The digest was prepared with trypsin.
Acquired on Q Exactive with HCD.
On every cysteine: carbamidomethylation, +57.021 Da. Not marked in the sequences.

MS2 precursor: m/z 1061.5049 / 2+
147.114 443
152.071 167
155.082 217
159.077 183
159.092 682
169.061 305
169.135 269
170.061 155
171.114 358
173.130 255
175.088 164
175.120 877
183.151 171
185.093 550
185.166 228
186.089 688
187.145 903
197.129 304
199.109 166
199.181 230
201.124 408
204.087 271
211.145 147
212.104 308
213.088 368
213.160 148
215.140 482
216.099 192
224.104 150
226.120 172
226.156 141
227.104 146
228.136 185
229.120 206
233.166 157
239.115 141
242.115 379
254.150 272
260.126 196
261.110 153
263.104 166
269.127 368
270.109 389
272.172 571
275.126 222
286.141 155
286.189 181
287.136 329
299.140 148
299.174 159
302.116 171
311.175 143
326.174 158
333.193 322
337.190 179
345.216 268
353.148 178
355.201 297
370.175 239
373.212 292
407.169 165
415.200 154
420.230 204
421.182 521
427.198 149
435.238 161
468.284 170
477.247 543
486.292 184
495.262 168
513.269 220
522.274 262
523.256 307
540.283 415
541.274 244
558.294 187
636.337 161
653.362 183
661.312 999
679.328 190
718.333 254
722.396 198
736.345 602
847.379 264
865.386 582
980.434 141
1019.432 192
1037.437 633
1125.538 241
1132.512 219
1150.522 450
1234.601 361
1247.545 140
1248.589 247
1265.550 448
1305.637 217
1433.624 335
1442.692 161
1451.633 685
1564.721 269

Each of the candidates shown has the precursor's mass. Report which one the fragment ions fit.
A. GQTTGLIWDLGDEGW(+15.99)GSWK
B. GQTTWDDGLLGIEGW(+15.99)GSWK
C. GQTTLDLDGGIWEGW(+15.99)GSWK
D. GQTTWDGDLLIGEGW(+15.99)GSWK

It is A, GQTTGLIWDLGDEGW(+15.99)GSWK. The counts of b and y ions that match are 15 for A, 9 for B, 9 for C and 9 for D.

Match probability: 0.90
Peak labels: 147.114 y1 | 159.077 internal TG | 159.092 imm. W | 169.061 b2-NH3 | 171.114 internal GL | 186.089 b2 | 201.124 internal DL-CO | 229.120 internal DL | 242.115 internal TTG-H2O | 260.126 internal TTG | 269.127 b3-H2O | 270.109 b3-NH3 | 286.141 internal DLG | 287.136 b3 | 302.116 internal WD | 333.193 y2 | 370.175 b4-H2O | 373.212 internal TTGL | 415.200 internal IWD | 420.230 y3 | 427.198 b5-H2O | 477.247 y4 | 540.283 b6-H2O | 558.294 b6 | 653.362 b7-H2O | 661.312 y5-H2O | 679.328 y5 | 718.333 y6-H2O | 736.345 y6 | 847.379 y7-H2O | 865.386 y7 | 1019.432 y9-H2O | 1037.437 y9 | 1132.512 y10-H2O | 1150.522 y10 | 1247.545 y11-H2O | 1265.550 y11 | 1433.624 y12-H2O | 1451.633 y12 | 1564.721 y13